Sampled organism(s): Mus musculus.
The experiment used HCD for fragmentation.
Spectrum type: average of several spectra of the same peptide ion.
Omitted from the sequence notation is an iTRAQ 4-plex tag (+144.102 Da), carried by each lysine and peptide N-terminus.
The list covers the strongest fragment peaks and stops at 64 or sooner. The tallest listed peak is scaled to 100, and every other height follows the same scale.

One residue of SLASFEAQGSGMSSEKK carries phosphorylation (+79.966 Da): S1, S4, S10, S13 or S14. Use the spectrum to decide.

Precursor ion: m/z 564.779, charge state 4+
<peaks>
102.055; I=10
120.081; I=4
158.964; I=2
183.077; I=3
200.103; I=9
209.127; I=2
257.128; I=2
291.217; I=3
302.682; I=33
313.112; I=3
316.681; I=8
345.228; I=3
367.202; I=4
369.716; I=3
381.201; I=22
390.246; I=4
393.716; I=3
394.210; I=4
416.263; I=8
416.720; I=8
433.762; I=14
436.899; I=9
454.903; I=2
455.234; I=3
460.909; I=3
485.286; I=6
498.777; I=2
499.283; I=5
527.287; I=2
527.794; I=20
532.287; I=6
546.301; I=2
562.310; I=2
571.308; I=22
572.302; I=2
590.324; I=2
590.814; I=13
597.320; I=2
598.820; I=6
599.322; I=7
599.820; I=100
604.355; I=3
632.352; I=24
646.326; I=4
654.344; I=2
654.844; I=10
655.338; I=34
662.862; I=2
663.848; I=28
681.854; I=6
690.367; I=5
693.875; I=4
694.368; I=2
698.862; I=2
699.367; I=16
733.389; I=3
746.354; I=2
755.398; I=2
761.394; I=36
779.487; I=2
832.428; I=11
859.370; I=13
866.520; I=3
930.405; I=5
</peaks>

S4, not S1, is consistent with b2 at 345.228 and b3 at 416.263. The assignment to S4 agrees with y8^2 at 571.308, y9^2 at 599.820 and y10^2 at 663.848, while the assignment to S10 does not. The evidence from y8^2 at 571.308, y9^2 at 599.820 and y10^2 at 663.848 fits S4 and not S13. SLAS[+79.9663]FEAQGSGMSSEKK, modified at S4.

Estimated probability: 99%
What each peak is: 291.217 (y1 +K), 779.487 (y4 +SEK), 390.246 (y4^2), 866.520 (y5 +S), 433.762 (y5^2), 499.283 (y6^2 +M), 527.794 (y7^2 +G), 571.308 (y8^2 +S), 599.820 (y9^2 +G), 663.848 (y10^2 +Q), 699.367 (y11^2 +A), 345.228 (b2 +SL), 416.263 (b3 +A), 859.370 (b6 +S[+79.9663]FE), 930.405 (b7 +A), 562.310 (y8-18^2), 590.814 (y9-18^2), 654.844 (y10-18^2), 655.338 (y10-17^2), 690.367 (y11-18^2), 485.286 (b4-98), 632.352 (b5-98), 761.394 (b6-98), 832.428 (b7-98), 200.103 (int(AQ)), 257.128 (int(AQG)), 102.055 (immonium E), 120.081 (immonium F)